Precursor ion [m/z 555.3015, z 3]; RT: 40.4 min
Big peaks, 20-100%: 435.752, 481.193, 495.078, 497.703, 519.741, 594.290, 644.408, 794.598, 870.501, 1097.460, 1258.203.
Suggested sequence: STYEILSPEDIGIVK
Probability: 60%
Close rivals: another sequence or form (confidence 40%)
Matched peaks:
644.408: y6
870.501: y8
435.752: y8++
481.193: b4

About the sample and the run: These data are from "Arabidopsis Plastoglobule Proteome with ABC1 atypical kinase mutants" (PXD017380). The sample comes from Arabidopsis thaliana. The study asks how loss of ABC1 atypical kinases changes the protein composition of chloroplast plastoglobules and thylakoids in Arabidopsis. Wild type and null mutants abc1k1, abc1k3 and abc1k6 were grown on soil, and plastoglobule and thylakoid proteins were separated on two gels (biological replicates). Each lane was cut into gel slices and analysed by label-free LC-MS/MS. Experimental condition: strain: Col-0; time: 2.5 weeks growth; medium: soil, 16 hour photoperiod. Enzyme used for proteolysis: trypsin. Tandem mass spectra were obtained on Q Exactive.